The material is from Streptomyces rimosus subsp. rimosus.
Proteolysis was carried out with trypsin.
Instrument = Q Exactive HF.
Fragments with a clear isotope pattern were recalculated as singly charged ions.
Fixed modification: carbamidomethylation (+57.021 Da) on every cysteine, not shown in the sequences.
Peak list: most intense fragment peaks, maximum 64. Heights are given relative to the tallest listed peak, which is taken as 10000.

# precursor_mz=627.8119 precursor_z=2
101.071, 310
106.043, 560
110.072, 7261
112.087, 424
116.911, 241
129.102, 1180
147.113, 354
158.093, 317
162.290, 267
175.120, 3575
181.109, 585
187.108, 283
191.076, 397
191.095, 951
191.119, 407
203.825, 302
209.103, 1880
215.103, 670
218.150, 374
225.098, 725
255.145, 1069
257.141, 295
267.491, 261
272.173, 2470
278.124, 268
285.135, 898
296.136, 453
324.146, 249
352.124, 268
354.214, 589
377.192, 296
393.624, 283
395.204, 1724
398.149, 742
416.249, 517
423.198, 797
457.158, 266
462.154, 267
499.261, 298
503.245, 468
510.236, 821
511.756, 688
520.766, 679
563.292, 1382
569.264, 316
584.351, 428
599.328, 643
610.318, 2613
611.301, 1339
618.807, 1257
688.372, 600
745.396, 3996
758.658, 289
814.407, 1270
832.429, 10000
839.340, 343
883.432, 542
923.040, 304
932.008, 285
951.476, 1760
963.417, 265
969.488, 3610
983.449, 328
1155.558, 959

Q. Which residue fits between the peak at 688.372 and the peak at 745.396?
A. The residue mass of glycine (G) is 57.021, which matches the gap of 57.024.

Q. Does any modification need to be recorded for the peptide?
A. The answer is no.

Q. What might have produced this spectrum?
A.
- VDAHSGGGNVSVR [high, 99%]

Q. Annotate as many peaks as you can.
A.
ion	m/z
imm(H)	110.072
imm(R-NH3)	112.087
y1-NH3	158.093
y1	175.120
int(AH-CO)	181.109
a2	187.108
int(AH)	209.103
b2	215.103
int(HS)	225.098
int(AHS-H2O)	278.124
int(AHS)	296.136
a4	395.204
b4	423.198
b5	510.236
y11-H2O++	511.756
y11++	520.766
prec-H2O++	618.807
y7	688.372
y8	745.396
y9	832.429
y10-H2O	951.476
y10	969.488
y12	1155.558